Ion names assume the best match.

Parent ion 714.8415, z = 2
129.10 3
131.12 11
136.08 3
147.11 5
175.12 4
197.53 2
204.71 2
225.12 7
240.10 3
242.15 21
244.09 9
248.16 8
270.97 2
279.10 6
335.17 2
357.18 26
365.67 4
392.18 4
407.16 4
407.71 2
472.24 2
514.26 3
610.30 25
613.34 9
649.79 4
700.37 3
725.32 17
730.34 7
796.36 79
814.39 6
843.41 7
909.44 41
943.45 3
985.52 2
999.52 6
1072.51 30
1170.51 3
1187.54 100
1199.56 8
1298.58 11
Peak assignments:
175.12,y1
610.30,y5
725.32,y6
796.36,y7
909.44,y8
1072.51,y9
1187.54,y10
242.15,b2
357.18,b3
1170.51,y10-NH3
649.79,y11-NH3(2+)
225.12,b2-NH3
244.09,internal QD
279.10,internal DY
392.18,internal DYI
407.16,internal QDY
136.08,Y immonium
Peptide candidates:
#1 LQDYIADSQGYR [very strong]
PTMs: none
Formula: C62H93N17O22
Mass error: +0.2 ppm
Bonds covered: 7 of 11
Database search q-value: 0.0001
Protein match: Uncharacterized protein LOC113494962 (LOC113494962, A0A7E5VLW1)
Taxon: Trichoplusia ni
Precursor neutral mass: 1427.668 Da
Residues whose order the peaks leave open: L1-Q2, S8-Y11

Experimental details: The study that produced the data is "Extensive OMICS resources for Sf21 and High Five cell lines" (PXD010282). Organisms in this study: Spodoptera frugiperda and Trichoplusia ni. The sample: strain: High Five; material: cells; extract: tryptic peptides, high pH reversed-phase prefractionated; method: MaxQuant Andromeda peak list, HCD FTMS. The peptides come from proteins digested with trypsin. Fragments with a clear isotope pattern were recalculated as singly charged ions.